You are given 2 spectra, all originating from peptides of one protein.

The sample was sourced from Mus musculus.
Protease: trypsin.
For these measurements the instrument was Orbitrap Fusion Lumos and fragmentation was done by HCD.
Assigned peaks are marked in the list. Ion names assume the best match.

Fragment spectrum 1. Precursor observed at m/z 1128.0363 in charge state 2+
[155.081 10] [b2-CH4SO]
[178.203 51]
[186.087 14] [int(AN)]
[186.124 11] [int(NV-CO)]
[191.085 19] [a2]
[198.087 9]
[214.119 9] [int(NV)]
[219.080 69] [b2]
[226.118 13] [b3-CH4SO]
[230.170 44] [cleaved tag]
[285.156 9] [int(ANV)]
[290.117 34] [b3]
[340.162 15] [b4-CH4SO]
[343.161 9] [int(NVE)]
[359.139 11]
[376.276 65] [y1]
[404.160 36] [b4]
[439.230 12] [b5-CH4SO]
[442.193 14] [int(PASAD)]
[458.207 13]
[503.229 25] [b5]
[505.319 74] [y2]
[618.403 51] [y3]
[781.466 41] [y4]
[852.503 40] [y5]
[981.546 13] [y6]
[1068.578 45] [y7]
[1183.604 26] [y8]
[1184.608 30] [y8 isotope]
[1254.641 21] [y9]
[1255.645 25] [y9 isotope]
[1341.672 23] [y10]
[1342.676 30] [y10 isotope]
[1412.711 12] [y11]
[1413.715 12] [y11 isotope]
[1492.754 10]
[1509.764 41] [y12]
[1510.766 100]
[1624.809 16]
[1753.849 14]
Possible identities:
1) M[Oxidation]AANVENPASADSEAYIEK[TMT6plex] [firm]

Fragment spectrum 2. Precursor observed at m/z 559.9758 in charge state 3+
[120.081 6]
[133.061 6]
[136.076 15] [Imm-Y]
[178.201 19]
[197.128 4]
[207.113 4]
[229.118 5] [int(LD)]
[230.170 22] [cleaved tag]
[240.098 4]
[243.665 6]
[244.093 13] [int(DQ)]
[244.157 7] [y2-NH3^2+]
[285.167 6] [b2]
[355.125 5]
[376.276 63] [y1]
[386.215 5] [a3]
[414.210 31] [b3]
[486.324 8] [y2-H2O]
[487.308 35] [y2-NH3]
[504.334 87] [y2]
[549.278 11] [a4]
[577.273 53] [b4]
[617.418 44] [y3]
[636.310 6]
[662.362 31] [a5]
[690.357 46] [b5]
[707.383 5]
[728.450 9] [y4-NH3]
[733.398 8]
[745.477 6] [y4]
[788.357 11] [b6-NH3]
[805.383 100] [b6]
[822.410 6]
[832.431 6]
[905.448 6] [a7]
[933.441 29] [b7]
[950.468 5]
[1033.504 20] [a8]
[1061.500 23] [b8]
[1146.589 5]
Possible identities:
1) RQEYLDQQLQK[TMT6plex] [firm]

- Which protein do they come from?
  Kinesin family member 13B (Kif13b, A0A286YCV9).